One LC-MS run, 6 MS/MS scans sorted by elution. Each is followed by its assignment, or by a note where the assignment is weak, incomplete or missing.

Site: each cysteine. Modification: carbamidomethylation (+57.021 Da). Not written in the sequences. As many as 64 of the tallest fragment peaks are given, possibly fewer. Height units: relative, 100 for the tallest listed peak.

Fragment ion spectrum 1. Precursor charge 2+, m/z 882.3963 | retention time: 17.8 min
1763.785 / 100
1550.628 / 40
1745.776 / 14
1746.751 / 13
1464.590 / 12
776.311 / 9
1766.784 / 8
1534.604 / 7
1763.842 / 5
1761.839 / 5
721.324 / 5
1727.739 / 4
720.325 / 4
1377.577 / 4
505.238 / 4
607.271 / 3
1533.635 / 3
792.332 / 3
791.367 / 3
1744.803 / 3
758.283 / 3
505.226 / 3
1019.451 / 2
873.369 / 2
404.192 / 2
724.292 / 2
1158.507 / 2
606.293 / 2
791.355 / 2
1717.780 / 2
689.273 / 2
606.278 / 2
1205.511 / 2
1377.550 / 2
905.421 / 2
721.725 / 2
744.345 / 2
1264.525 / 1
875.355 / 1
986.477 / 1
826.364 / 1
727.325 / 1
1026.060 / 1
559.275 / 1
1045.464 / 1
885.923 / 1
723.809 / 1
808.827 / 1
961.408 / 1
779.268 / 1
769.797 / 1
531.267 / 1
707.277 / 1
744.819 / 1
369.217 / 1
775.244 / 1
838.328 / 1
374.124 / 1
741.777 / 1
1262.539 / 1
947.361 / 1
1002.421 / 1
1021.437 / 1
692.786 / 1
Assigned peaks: 1763.79: prec | 1464.59: y14 | 776.31: y15²⁺ | 1534.60: y15-NH3 | 720.33: y6 | 505.24: y4 | 1533.64: y15-H2O | 791.37: y7 | 1019.45: y9 | 404.19: y3 | 724.29: y14-NH3²⁺ | 1158.51: b12 | 689.27: y13²⁺ | 606.28: y5 | 1205.51: y11 | 1377.55: y13 | 905.42: y8 | 727.33: b8-H2O | 559.28: b6 | 723.81: y14-H2O²⁺ | 369.22: b4-H2O | 1262.54: y12 | 1002.42: y9-NH3
First choice: IVSSN(deam)GGQ(deam)NNANTTNDR (confidence 0.90)

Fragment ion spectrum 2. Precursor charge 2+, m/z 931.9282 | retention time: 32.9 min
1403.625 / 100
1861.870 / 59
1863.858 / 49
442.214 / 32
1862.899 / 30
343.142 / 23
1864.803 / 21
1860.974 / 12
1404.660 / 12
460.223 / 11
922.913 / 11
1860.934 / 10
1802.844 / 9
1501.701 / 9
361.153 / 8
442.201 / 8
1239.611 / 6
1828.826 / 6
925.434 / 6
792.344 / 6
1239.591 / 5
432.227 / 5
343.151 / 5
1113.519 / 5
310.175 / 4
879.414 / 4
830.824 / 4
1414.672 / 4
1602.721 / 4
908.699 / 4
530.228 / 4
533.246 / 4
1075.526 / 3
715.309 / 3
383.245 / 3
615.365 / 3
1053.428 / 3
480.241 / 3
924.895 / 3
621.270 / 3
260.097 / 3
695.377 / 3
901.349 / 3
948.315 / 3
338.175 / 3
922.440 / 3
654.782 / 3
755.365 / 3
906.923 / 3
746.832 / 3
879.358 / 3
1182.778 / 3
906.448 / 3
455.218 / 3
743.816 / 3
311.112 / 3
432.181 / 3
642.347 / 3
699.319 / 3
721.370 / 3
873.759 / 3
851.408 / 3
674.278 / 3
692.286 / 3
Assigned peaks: 1403.63: y13 | 442.21: b4-H2O | 343.14: b3-H2O | 460.22: b4 | 922.91: prec-H2O²⁺ | 361.15: b3 | 432.23: a4 | 1053.43: y9 | 621.27: y5-NH3
First choice: CVTVPGPVENN(deam)GCPYAK (confidence 0.20); alternatively CVTVPGPVEN(deam)NGCPYAK (confidence 0.10)
Positional isomers that this scan does not fully resolve.

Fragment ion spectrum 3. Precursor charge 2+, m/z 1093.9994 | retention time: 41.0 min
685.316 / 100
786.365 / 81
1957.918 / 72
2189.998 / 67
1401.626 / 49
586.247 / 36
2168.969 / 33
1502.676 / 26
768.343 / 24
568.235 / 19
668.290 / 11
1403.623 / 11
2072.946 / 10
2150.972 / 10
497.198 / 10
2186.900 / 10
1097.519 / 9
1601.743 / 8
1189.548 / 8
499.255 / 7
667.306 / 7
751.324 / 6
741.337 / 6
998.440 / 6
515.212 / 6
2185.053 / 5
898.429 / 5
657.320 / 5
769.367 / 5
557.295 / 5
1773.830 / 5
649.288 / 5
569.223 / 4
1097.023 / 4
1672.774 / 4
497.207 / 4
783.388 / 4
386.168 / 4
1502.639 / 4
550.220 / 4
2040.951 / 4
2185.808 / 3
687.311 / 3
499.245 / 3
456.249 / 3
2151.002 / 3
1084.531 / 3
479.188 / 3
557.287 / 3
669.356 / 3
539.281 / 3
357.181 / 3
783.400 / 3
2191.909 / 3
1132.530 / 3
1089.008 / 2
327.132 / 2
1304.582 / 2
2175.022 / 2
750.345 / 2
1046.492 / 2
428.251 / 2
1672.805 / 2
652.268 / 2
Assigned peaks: 685.32: b7 | 786.37: b8 | 1957.92: y19 | 1401.63: y13 | 586.25: b6 | 1502.68: y14 | 568.24: b6-H2O | 668.29: b7-NH3 | 2072.95: y20 | 497.20: b5-H2O | 1601.74: y15 | 1189.55: y11 | 499.26: y4 | 667.31: b7-H2O | 998.44: b10 | 515.21: b5 | 898.43: y8 | 657.32: a7 | 557.30: int PSTAVT | 1773.83: y17 | 569.22: b6-NH3 | 1672.77: y16 | 386.17: y3 | 456.25: int PSTAV | 669.36: y6 | 783.40: y7 | 1132.53: y10 | 327.13: b3 | 1304.58: y12
First choice: NDPSTAVTPDGSFDNGIITHE (confidence 0.99)

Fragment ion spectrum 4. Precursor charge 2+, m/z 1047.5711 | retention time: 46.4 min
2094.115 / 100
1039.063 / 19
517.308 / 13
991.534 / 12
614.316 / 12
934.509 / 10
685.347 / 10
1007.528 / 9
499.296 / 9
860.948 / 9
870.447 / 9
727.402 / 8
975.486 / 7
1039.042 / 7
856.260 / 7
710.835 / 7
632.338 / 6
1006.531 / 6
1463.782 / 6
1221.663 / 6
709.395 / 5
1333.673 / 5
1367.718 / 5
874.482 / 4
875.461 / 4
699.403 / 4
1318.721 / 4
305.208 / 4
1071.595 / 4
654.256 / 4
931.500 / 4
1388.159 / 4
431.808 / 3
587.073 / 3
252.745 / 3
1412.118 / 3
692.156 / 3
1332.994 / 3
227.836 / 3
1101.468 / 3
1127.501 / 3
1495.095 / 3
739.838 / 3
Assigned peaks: 517.31: y4 | 614.32: b5 | 499.30: y4-H2O | 860.95: y14-NH3²⁺ | 727.40: b6 | 1039.04: prec-NH3²⁺ | 632.34: y5 | 1006.53: y8 | 1463.78: y12-NH3 | 709.40: b6-H2O | 1367.72: y11 | 874.48: b7 | 875.46: y7-NH3 | 699.40: a6
First choice: IN(deam)KQELFTINIFDQNKK (confidence 0.45); alternatively INKQ(deam)ELFTINIFDQNKK (confidence 0.40)
Positional isomers that this scan does not fully resolve.

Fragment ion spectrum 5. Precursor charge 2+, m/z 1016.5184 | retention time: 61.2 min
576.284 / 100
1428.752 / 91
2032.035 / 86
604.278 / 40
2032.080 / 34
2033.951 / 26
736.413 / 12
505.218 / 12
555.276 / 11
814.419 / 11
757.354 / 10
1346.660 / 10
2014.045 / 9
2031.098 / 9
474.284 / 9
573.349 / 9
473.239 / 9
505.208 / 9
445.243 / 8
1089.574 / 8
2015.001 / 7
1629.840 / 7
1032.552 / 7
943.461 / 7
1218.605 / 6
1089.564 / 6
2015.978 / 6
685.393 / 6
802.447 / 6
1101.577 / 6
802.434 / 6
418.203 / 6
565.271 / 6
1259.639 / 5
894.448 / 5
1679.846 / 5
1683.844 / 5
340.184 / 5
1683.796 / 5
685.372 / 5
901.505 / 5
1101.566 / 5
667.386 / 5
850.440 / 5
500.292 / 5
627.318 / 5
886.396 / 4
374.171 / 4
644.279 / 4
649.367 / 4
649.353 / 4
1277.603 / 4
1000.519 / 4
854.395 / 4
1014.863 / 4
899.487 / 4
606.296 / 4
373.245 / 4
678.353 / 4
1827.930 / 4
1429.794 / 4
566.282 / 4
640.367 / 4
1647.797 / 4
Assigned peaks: 576.28: a5 | 1428.75: y13 | 2032.04: prec | 604.28: b5 | 814.42: b7 | 473.24: int VN(-nh3)YI | 1089.57: y10 | 1032.55: y9 | 943.46: b8 | 802.45: y7 | 901.51: y8 | 627.32: int PIEGMV | 374.17: int N(-nh3)YI
First choice: MVN(-nh3)YIPIEGMVSQNVLNK (confidence 0.35)

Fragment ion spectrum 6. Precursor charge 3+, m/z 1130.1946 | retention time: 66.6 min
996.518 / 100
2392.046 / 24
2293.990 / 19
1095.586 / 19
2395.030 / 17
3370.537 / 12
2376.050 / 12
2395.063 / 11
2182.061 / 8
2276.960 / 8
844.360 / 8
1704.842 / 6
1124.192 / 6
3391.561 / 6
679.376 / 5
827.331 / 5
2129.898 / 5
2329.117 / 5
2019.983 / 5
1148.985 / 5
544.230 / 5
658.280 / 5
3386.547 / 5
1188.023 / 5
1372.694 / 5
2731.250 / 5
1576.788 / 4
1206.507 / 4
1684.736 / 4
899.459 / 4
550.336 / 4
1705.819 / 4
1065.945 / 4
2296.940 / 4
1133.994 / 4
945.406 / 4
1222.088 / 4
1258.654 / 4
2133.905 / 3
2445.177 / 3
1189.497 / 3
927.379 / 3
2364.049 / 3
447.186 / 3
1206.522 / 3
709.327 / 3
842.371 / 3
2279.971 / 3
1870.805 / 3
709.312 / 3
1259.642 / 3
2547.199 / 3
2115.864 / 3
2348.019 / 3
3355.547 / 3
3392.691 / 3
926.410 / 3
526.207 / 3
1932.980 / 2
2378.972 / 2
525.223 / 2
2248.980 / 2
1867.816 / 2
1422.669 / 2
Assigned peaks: 996.52: y8 | 2392.05: b20 | 1095.59: y9 | 2182.06: y18 | 844.36: b7 | 1704.84: y14 | 1124.19: prec-NH3³⁺ | 679.38: y5 | 827.33: b7-NH3 | 2329.12: y19 | 544.23: b5 | 658.28: b6 | 1372.69: y11 | 1576.79: y13 | 899.46: y7 | 550.34: y4 | 945.41: b8 | 1222.09: y20²⁺ | 1258.65: y10 | 1189.50: b10-NH3 | 447.19: int PGYE | 1206.52: b10 | 1422.67: y23²⁺
First choice: ETQNANWTNFYSNIQGFNYVPGYEYVLR selected as M+1 (confidence 0.55); alternatively ETQNANWTNFYSN(deam)IQGFNYVPGYEYVLR (confidence 0.20); alternatively ETQNANWTNFYSNIQ(deam)GFNYVPGYEYVLR (confidence 0.10)

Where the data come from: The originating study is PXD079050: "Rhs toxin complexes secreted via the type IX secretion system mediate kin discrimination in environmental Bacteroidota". Sample organism: Chryseobacterium nematophagum. Sample conditions: material: culture supernatant (secreted proteins); genotype: wild type; time: overnight culture; extract: TCA precipitation. The digest was prepared with trypsin. Instrument = timsTOF HT.